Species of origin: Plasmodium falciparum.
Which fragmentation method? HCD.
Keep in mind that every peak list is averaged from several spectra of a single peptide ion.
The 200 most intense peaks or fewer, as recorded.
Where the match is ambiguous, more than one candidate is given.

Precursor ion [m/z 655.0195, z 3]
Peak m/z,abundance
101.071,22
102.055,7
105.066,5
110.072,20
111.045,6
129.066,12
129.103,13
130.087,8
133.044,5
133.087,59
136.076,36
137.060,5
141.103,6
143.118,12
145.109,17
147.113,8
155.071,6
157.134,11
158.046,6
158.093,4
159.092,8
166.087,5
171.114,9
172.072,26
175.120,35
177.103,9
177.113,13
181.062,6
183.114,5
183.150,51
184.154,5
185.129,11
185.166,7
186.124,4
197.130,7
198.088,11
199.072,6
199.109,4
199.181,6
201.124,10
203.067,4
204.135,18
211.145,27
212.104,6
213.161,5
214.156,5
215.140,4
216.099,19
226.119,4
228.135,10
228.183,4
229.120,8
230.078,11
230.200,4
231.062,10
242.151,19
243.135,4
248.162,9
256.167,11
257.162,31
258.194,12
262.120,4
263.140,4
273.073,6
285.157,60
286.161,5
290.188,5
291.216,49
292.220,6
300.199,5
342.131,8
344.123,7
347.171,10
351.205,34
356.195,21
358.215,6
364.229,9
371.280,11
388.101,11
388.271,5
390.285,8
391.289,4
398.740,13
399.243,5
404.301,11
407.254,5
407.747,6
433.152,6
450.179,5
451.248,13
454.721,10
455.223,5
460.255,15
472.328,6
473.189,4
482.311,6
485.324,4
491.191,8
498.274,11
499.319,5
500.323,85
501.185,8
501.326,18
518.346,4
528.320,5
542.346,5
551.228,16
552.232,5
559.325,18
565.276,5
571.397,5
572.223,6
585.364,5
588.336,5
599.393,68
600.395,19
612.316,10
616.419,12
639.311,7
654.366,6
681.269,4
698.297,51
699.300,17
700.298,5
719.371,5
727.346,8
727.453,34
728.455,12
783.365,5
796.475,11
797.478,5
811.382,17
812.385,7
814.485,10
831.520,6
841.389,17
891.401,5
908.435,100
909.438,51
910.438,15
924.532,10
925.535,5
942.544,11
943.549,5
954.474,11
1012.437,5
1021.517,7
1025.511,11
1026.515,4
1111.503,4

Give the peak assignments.
y1 +R: 175.120
y3 +C(+57.02)D: 450.179
y4 +T: 551.228
y5 +F: 698.297
y6 +I: 811.382
y7 +P: 908.435
y7^2: 454.721
y8 +L: 1021.517
b1 +(+144.10)-L: 258.194
b2 +L: 371.280
b3 +E: 500.323
b4 +V: 599.393
b5 +Q: 727.453
b6 +S: 814.485
b7 +Q: 942.544
y1-NH3: 158.093
y3-NH3: 433.152
y5-NH3: 681.269
y7-NH3: 891.401
b3-H2O: 482.311
b6-H2O: 796.475
b7-H2O: 924.532
a1: 230.200
a3: 472.328
a4: 571.397
internal-PIF: 358.215
Q immonium: 101.071
E immonium: 102.055
C(cam) immonium: 133.044
cleaved tag: 145.109
y7^2 iso1: 455.223
b3 iso1: 501.326
y4 iso1: 552.232
b4 iso1: 600.395
y5 iso1: 699.300
y5 iso2: 700.298
b5 iso1: 728.455
b6-H2O iso1: 797.478
y6 iso1: 812.385
y7 iso1: 909.438
y7 iso2: 910.438
b7-H2O iso1: 925.535
b7 iso1: 943.549

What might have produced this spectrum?
(+144.10)-LLEVQSQLPIFTC(+57.02)DR (0.99)

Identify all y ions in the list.
y1, y3, y4, y5, y6, y7 and y8.

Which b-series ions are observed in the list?
b1, b2, b3, b4, b5, b6 and b7.

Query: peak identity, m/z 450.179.
You are looking at y3 at m/z 450.179, which corresponds to the last 3 residues (CDR), charge 1+.